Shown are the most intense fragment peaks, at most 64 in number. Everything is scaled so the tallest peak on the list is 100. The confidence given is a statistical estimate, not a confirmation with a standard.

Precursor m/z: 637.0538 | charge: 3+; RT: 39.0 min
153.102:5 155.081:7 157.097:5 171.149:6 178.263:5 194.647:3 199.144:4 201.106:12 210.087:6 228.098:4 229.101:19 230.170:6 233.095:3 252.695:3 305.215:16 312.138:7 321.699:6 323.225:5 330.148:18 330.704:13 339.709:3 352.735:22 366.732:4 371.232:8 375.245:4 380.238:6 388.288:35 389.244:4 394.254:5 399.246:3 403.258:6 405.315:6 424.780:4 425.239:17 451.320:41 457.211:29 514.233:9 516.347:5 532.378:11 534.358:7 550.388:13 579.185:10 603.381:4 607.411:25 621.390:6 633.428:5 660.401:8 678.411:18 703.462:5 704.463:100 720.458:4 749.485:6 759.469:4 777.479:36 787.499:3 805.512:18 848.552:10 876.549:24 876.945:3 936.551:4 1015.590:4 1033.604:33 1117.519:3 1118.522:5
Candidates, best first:
- VGSTK[TMTpro]VPMTPGVK[TMTpro], probability 99%
PTMs: a TMTpro tag on K5 and a TMTpro tag on K13; Share of listed intensity explained: 70%; Bonds covered: 9 of 12; Source protein: Sarcoplasmic/endoplasmic reticulum calcium ATPase 2 (Atp2a2, O55143); Order not fixed by the main ion series: V1-G2, S3-K5
Assigned peaks: PG internal = 155.081 | b2 = 157.097 | PM-CO internal = 201.106 | PM internal = 229.101 | MT internal = 233.095 | intact tag = 305.215 | PMT-H2O internal = 312.138 | PMT internal = 330.148 | y4^2 = 352.735 | b5-H2O^2 = 380.238 | b5^2 = 389.244 | y5-H2O^2 = 394.254 | y5^2 = 403.258 | y1 = 451.320 | TK[TMTpro]-H2O internal = 516.347 | y2-H2O = 532.378 | TK[TMTpro] internal = 534.358 | y2 = 550.388 | STK[TMTpro]-H2O internal = 603.381 | y3 = 607.411 | STK[TMTpro] internal = 621.390 | TK[TMTpro]V internal = 633.428 | GSTK[TMTpro] internal = 678.411 | y4 = 704.463 | STK[TMTpro]V internal = 720.458 | a5 = 749.485 | b5-H2O = 759.469 | b5 = 777.479 | y5-H2O = 787.499 | y5 = 805.512 | a6 = 848.552 | b6 = 876.549 | y6 = 936.551 | y7-H2O = 1015.590 | y7 = 1033.604

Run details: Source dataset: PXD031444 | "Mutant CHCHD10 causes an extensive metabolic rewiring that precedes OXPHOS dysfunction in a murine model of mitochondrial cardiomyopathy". The sample under study is from Mus musculus. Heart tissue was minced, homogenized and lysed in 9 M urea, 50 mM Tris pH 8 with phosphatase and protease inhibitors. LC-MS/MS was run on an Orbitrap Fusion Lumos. Experimental condition: material: heart. Enzyme: trypsin. Spectra were acquired by HCD fragmentation; the instrument was Orbitrap Fusion Lumos.